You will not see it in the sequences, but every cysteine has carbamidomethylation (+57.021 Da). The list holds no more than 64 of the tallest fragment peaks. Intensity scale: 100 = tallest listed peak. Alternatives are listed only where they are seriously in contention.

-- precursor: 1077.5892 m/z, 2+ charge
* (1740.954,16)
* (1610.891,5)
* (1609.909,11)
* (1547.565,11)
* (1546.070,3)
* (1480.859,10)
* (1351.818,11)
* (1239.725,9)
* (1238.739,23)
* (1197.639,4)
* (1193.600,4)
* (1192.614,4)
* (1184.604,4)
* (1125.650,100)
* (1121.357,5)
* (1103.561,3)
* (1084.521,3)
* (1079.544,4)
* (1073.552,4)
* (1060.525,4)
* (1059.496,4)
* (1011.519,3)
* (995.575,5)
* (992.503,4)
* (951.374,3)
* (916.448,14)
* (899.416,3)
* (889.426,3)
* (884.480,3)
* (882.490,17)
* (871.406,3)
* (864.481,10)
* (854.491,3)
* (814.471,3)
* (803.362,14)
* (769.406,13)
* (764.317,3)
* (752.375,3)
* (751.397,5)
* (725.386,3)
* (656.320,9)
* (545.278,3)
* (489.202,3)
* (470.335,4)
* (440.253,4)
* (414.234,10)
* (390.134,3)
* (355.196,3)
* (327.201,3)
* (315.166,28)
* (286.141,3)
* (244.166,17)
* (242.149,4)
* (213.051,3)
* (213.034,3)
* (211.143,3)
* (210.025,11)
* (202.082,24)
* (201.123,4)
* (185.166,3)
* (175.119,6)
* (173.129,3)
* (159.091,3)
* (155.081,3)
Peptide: SNLVMEELLPTLQTDLLPK, near certain, 99%
Calculated mass: 2153.1654 Da | Intensity explained: 63% | Bonds covered: 11 of 18 | Measured neutral mass: 2153.164 Da | Residues the ladder does not order: S1-N2, P10-L12, Q13-D15, P18-K19
Annotated peaks:
y10 1125.650
b3 315.166
b2 202.082
y11 1238.739
y2 244.166
y15 1740.954
b7 803.362
b8 916.448
y14 1609.909
y12 1351.818
b4 414.234
y13 1480.859
b6-H2O 656.320
LQ internal 242.149
y4 470.335
PTLQ internal 440.253
b5 545.278
b8-NH3 899.416
MEE internal 390.134
NLV internal 327.201
LP internal 211.143
VMEE internal 489.202
y7 814.471
b9-H2O 1011.519

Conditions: Derived from Homo sapiens. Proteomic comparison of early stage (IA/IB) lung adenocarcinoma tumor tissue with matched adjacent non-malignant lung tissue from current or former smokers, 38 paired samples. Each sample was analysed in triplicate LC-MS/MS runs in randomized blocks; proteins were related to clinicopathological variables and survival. The sample: material: lung tissue; clinical group: lung adenocarcinoma tumor; method: nanoLC-MS/MS, Q Exactive Plus, data-dependent, label-free. How were the ions fragmented? By HCD.